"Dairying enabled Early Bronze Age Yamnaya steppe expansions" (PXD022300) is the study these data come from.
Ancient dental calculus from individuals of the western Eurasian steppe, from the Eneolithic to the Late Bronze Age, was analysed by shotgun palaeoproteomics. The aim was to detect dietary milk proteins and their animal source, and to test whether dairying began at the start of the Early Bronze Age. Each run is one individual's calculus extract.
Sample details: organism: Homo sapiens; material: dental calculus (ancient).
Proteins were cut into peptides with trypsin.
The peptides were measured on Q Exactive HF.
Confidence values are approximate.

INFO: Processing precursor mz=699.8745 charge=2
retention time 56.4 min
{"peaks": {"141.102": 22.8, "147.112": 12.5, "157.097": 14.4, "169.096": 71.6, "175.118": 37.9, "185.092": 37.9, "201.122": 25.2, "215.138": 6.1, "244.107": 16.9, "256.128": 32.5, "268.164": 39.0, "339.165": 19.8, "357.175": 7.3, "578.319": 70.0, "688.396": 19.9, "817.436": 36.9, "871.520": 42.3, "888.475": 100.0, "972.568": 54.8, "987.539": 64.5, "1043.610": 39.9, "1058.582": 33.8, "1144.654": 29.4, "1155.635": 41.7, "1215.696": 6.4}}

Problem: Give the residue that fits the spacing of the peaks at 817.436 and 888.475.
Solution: The spacing comes out at 71.039. That corresponds to alanine (A), residue mass 71.037.

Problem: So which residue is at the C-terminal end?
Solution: The residue is arginine (R).

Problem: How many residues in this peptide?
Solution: It contains 13 residues.

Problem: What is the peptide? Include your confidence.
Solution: GWPAVAEESIIAR [99%]

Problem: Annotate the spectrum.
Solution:
141.102,internal PA-CO
169.096,internal PA
175.118,y1
201.122,internal SI
244.107,b2
268.164,internal PAV
578.319,y11^2+
688.396,y6
817.436,y7
888.475,y8
987.539,y9
1058.582,y10
1155.635,y11

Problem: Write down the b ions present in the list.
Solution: b2.